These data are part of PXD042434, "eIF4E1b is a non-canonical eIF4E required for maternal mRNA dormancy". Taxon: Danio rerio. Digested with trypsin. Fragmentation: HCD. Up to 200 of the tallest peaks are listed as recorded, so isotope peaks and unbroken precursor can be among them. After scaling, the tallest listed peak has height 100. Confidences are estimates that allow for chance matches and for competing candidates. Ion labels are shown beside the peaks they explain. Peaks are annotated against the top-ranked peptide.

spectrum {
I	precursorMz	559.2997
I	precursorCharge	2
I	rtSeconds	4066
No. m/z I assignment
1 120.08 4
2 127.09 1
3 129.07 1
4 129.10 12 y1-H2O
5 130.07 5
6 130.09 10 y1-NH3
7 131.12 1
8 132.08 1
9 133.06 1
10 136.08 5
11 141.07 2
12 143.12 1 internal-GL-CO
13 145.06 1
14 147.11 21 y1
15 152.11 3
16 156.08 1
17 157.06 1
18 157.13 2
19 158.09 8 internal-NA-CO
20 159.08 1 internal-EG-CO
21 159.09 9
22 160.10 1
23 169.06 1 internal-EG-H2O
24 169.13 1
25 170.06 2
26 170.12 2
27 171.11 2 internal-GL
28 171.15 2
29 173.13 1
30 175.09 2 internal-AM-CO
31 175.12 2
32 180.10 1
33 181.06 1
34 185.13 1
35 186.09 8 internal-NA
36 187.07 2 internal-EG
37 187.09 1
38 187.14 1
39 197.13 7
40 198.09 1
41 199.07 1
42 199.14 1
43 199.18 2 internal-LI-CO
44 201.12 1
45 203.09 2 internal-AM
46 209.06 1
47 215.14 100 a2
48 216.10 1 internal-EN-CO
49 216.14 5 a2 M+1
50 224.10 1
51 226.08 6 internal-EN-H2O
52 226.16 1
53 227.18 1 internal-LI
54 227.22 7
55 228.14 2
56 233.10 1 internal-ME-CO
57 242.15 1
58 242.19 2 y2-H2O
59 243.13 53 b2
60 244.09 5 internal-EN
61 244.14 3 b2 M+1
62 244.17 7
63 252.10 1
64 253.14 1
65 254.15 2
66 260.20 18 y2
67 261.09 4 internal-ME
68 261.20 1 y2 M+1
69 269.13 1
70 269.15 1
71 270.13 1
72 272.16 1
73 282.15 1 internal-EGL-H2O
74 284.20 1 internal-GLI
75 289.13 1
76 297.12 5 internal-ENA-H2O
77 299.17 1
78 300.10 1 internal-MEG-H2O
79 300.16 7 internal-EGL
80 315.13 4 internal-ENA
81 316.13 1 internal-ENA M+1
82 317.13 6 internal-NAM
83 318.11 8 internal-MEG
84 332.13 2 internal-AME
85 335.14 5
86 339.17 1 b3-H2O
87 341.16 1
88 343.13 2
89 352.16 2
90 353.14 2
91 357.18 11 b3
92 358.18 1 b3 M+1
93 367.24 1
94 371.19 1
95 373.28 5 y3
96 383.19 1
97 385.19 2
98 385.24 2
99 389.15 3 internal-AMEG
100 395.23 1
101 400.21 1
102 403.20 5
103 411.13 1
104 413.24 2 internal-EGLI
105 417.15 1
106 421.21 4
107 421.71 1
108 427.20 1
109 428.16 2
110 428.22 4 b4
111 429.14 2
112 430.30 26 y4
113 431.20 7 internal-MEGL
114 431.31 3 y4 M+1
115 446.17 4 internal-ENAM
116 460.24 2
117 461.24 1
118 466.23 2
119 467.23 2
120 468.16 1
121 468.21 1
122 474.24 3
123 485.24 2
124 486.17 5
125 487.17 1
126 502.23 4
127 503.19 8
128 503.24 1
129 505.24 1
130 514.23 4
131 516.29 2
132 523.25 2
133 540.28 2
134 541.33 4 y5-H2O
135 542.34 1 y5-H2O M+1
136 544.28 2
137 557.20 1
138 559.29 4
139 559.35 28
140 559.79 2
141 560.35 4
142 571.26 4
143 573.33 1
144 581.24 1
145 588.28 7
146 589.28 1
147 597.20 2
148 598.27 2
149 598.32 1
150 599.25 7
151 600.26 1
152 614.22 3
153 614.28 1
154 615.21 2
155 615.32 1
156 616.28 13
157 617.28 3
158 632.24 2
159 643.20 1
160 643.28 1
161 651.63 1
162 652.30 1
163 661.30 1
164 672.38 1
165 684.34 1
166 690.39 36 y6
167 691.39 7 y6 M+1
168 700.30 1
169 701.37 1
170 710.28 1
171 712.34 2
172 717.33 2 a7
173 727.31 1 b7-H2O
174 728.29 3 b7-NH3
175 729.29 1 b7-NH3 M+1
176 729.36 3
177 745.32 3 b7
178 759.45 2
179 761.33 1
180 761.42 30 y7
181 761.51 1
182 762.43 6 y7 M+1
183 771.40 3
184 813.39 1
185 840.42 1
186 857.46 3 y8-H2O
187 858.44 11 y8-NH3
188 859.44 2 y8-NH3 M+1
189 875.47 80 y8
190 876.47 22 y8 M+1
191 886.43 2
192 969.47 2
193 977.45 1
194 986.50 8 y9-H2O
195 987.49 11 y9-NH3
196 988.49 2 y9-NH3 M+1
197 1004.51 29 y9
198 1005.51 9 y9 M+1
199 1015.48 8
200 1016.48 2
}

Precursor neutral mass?
1116.585 Da, where the mass equals 2 times (m/z − 1.00728).

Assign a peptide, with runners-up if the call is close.
LENAMEGLIK 99%

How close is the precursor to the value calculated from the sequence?
The calculated value is m/z 559.2997, and the resulting error is 0.0 ppm.

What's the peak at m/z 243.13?
m/z 243.13 is labelled b2, which refers to the first 2 residues (LE), charge 1+.

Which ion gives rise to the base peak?
Ion a2 is the peak at m/z 215.14: the first 2 residues (LE), charge 1+, minus CO.